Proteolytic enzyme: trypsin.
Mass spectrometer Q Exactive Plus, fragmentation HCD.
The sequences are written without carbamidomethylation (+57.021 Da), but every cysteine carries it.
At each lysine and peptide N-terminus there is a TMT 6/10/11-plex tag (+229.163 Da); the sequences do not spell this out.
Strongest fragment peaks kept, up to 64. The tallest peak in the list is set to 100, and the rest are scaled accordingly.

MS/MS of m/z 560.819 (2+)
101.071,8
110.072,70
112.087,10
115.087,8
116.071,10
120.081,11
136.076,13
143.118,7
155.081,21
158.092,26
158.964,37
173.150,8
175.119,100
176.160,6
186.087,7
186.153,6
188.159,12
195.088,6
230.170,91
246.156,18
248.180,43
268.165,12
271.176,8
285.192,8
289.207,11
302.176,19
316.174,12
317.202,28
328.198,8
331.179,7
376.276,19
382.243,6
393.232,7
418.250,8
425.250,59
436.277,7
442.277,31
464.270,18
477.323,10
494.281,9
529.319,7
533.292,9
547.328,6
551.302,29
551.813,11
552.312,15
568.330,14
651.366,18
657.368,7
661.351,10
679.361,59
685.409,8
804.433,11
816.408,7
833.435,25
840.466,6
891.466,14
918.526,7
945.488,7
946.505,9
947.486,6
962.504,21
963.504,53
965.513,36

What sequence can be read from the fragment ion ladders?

Neutral mass 1119.623 Da (precursor m/z 560.819, 2+).

Series: y; read from: C-terminus; start: water plus a proton (19.018):
y1 175.119: +156.101 = R
y? 442.277: +267.158 = a gap, left open
y? 657.368: +215.091 = possibly N + T, or Q + S (order not shown)
y? 804.433: +147.065 = F
Last y ion to MH+: 316.20 = S with the terminal +229.16

Start at 1.007 (a proton) and follow the b series from the N-terminus:
b1 317.202: +316.195 = S with the terminal +229.16
b2 464.270: +147.068 = F
b3 551.302: +87.032 = S
b4 679.361: +128.059 = Q
b6 833.435: +154.074 = possibly G + P (order not shown)
What remains between the final b ion and the whole peptide (MH+, less water)? 269.19 = possibly L/I + R (order not shown)

Given the precursor mass, the b ion at 833.435 and the y ion at 175.119 break bonds that are 113.08 apart: L/I

So far the sequence reads SFSQ<gap 154.074>LR, with masses in place of the unread parts. L stands for leucine or isoleucine, which have the same mass.

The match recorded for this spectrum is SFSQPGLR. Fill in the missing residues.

154.074 Da is PG, whose residues add up to 154.074.
Its calculated mass is 1119.624 Da, and the precursor gives 1119.623.

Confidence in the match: almost certain
Assignments:
101.071,imm Q
112.087,imm R-NH3
120.081,imm F
155.081,int. PG
158.092,y1-NH3
175.119,y1
230.170,cleaved tag
268.165,int. PGL
271.176,y2-NH3
289.207,a1
317.202,b1
328.198,y3-NH3
425.250,y4-NH3
436.277,a2
442.277,y4
464.270,b2
533.292,b3-H2O
551.302,b3
551.813,prec-H2O²⁺
552.312,prec-H2O²⁺ M+1
651.366,a4
657.368,y6
661.351,b4-H2O
679.361,b4
804.433,y7
816.408,b6-NH3
833.435,b6